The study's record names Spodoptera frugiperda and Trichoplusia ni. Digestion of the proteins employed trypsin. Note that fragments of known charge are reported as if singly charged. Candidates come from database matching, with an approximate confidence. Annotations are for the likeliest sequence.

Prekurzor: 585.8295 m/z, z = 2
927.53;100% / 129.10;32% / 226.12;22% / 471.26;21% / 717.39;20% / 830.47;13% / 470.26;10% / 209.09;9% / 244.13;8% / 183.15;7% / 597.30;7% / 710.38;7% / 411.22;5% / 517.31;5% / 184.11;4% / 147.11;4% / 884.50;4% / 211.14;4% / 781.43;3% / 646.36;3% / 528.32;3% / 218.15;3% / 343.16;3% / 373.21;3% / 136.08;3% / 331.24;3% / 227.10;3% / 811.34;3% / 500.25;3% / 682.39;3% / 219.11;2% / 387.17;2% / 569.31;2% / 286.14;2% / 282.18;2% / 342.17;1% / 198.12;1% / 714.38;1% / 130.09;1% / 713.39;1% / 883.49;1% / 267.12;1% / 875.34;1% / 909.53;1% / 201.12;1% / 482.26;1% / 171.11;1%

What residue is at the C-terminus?
That is lysine (K).

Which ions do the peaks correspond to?
| m/z | ion |
|---|---|
| 129.10 | y1-H2O+ |
| 130.09 | y1-NH3+ |
| 147.11 | y1+ |
| 183.15 | internal-PI-CO |
| 201.12 | y2-NH3+ |
| 211.14 | internal-PI |
| 218.15 | y2+ |
| 226.12 | b2-H2O+ |
| 227.10 | b2-NH3+ |
| 244.13 | b2+ |
| 282.18 | internal-PIA |
| 331.24 | y3+ |
| 387.17 | internal-AEW |
| 411.22 | internal-PIAE |
| 500.25 | internal-IAEW |
| 517.31 | y4+ |
| 528.32 | y9++ |
| 597.30 | internal-PIAEW |
| 646.36 | y5+ |
| 710.38 | internal-PIAEWL |
| 717.39 | y6+ |
| 830.47 | y7+ |
| 909.53 | y8-H2O+ |
| 927.53 | y8+ |

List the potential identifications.
DKPIAEWLAK (confidence 99%)